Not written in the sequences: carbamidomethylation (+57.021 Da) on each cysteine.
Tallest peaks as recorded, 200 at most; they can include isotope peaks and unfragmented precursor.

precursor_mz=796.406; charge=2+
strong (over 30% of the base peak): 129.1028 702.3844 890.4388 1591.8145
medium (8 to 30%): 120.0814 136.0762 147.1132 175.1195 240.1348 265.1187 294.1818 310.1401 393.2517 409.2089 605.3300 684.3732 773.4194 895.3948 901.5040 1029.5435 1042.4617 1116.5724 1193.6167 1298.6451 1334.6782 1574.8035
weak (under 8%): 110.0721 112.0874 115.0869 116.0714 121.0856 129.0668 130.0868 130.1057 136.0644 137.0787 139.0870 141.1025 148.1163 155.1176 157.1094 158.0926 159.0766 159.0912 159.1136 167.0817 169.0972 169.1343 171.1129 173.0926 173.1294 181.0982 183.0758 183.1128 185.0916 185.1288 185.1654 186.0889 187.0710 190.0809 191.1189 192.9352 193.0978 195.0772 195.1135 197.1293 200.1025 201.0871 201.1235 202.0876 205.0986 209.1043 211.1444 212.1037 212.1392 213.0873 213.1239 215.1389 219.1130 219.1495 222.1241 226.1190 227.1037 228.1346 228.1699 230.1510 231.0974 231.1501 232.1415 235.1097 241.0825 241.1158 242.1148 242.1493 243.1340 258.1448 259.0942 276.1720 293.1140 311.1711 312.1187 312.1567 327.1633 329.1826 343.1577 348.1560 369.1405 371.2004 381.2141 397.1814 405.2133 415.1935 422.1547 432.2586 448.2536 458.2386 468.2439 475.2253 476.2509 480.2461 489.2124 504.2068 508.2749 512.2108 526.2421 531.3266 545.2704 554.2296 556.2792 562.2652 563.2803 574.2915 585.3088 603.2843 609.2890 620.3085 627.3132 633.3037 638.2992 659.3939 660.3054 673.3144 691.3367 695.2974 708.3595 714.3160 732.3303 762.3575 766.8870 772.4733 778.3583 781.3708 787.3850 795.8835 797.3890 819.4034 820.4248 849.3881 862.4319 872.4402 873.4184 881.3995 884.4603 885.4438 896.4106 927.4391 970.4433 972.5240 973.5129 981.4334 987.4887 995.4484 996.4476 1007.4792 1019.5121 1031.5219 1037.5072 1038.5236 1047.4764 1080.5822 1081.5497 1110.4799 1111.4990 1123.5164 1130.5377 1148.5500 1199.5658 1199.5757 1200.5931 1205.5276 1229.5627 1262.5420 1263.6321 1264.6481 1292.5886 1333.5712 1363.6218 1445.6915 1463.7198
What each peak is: 1591.8145: parent; 702.3844: y6; 129.1028: y1-H2O; 890.4388: b9; 294.1818: y2; 1116.5724: y11; 773.4194: y7; 147.1132: y1; 1029.5435: y10; 1334.6782: y13; 240.1348: b2-H2O; 310.1401: int. PPD; 120.0814: imm(F); 409.2089: int. PPDV; 1298.6451: b13; 393.2517: y3; 605.3300: y5; 684.3732: y6-H2O; 258.1448: b2; 329.1826: b3; 130.0868: y1-NH3; 1463.7198: y14; 1199.5757: b12; 476.2509: b4; 819.4034: b8; 1263.6321: y12; 556.2792: int. PPDVF; 873.4184: b9-NH3; 563.2803: b5; 691.3367: b7; 884.4603: y8-NH3; 312.1567: b3-NH3; 311.1711: b3-H2O; 1445.6915: b14; 872.4402: b9-H2O; 276.1720: y2-H2O; 972.5240: y9; 448.2536: a4; 213.0873: int. PD; 458.2386: b4-H2O; 545.2704: b5-H2O; 508.2749: y4; 130.1057: y1-H2O isotope; 603.2843: b6-NH3; 987.4887: b10; 169.0972: int. AP; 620.3085: b6; 201.0871: int. EA; 348.1560: int. EAF; 219.1130: int. AF; 241.1158: b2-NH3; 141.1025: int. AP-CO; 173.0926: int. EA-CO; 200.1025: int. AQ; 195.1135: int. PP; 185.0916: int. PD-CO; 191.1189: int. AF-CO; 183.0758: int. EA-H2O; 129.0668: int. GA; 230.1510: a2; 148.1163: y1 isotope; 235.1097: int. FS; 121.0856: imm(F) isotope
Peptide: KEAFSGAQAPPDVFK
Confidence: 99%
Modified residues: none; Formula: C73H110N18O22; Bond coverage: 14 of 14; Protein: BPL/LPL catalytic domain-containing protein (SMACR_00725, A0A8S9A2F1); Location: 159-173; Measured neutral mass: 1590.797 Da; Residues the ladder does not order: none

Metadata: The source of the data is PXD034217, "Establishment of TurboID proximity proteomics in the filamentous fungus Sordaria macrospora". The biological material was derived from Sordaria macrospora. Sample conditions: material: mycelium; medium: Sordaria Westergaard's medium with 50 nM biotin and 40 mg/L arginine; time: 4 days growth; treatment: biotin boost 10 µM, 30 min; extract: biotin affinity purification (Strep-Tactin). The peptides come from proteins digested with trypsin. Analysis was carried out on Q Exactive HF. These are deconvoluted peaks, so an ion of higher charge, the precursor included, can appear at its 1+ m/z.